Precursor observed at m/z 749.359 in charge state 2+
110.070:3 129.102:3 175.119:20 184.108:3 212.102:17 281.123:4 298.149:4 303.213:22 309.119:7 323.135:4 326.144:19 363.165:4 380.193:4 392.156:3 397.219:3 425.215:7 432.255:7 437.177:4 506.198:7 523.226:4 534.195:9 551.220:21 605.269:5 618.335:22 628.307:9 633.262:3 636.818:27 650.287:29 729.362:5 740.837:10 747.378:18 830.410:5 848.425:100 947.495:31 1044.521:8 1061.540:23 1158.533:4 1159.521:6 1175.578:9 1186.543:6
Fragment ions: 175.119 -> y1+ | 184.108 -> int(NP-CO) | 212.102 -> int(NP) | 303.213 -> y2+ | 323.135 -> b3+ | 326.144 -> int(NPN) | 425.215 -> int(PNNV) | 432.255 -> y3+ | 437.177 -> b4+ | 523.226 -> a5+ | 534.195 -> b5-NH3+ | 551.220 -> b5+ | 618.335 -> y4+ | 628.307 -> y10-NH3++ | 633.262 -> b6-NH3+ | 636.818 -> y10++ | 650.287 -> b6+ | 729.362 -> y5-H2O+ | 740.837 -> parent-NH3++ | 747.378 -> y5+ | 830.410 -> y6-H2O+ | 848.425 -> y6+ | 947.495 -> y7+ | 1061.540 -> y8+ | 1175.578 -> y9+
Possible identities:
#1 (pyro)-QNPNNVTEWEKR	almost certain, 99%
Modifications: cyclisation to pyroglutamate on the N-terminus
Elemental formula: C64H96N20O22
Calculated mass: 1496.7008 Da
Share of listed intensity explained: 86%
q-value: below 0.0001
From protein: Pre-mRNA-splicing factor SYF1 (SMACR_03797, A0A8S9A7B1)
Position in protein: 363-374
Protein's organism: Sordaria macrospora
Neutral mass: 1496.703 Da

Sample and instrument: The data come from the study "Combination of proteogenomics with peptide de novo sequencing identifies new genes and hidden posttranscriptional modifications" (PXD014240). Sample: Sordaria macrospora. The sample: strain: R19027 (wild type); genotype: wild type; genome: PRJNA391581; material: mycelium; time: 7 days; medium: BMM liquid medium; method: trypsin digestion, pH 8. The digestion used trypsin.